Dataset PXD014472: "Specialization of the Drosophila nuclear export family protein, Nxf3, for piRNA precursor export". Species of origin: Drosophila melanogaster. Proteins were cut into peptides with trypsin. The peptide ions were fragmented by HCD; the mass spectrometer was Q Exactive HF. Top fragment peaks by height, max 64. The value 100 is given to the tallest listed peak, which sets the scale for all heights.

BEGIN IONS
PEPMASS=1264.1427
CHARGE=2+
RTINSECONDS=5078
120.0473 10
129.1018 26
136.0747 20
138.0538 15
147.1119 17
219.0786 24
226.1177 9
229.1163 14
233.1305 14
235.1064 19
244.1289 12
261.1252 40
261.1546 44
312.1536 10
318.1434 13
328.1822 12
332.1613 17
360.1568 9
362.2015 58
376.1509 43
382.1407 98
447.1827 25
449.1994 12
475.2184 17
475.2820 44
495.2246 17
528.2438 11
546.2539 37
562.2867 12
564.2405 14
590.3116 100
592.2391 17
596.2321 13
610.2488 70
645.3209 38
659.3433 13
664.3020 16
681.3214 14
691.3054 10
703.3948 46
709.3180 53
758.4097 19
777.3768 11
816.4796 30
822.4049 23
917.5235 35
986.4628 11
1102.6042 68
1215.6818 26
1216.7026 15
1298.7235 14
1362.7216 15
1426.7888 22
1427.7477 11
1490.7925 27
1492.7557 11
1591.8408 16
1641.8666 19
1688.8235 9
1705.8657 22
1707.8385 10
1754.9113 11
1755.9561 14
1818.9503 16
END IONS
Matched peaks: 129.1018 = y1-H2O, 136.0747 = immonium Y, 147.1119 = y1, 219.0786 = int. AM(+15.99), 229.1163 = int. LD, 233.1305 = int. M(+15.99)L-CO, 235.1064 = b2, 244.1289 = y2-NH3, 261.1252 = int. M(+15.99)L, 261.1546 = y2, 318.1434 = b3-CH4SO, 328.1822 = int. LDV, 332.1613 = int. AM(+15.99)L, 362.2015 = y3, 376.1509 = int. M(+15.99)LD, 382.1407 = b3, 475.2184 = int. M(+15.99)LDV, 475.2820 = y4, 495.2246 = b4, 546.2539 = b5-CH4SO, 590.3116 = y5, 592.2391 = b5-H2O, 610.2488 = b5, 645.3209 = b6-CH4SO, 681.3214 = a6, 691.3054 = b6-H2O, 703.3948 = y6, 709.3180 = b6, 816.4796 = y7, 822.4049 = b7, 917.5235 = y8, 1102.6042 = y10, 1215.6818 = y11, 1298.7235 = y12-CH4SO, 1362.7216 = y12, 1426.7888 = y14-CH4SO, 1490.7925 = y14, 1591.8408 = y15, 1641.8666 = y16-CH4SO, 1705.8657 = y16, 1818.9503 = y17
Assignment: YAM(+15.99)LDVLNTGAM(+15.99)IGQTLIDLTNK
Certainty: firm
Modified residues: oxidation on M3 and oxidation on M12
Chemical formula: C109H183N27O37S2
Theoretical neutral mass: 2526.2710 Da
Precursor error: -0.0 ppm
Matched intensity: 81%
Observed mass: 2526.271 Da
Residues whose order the peaks leave open: Y1-A2, G10-A11, G14-Q15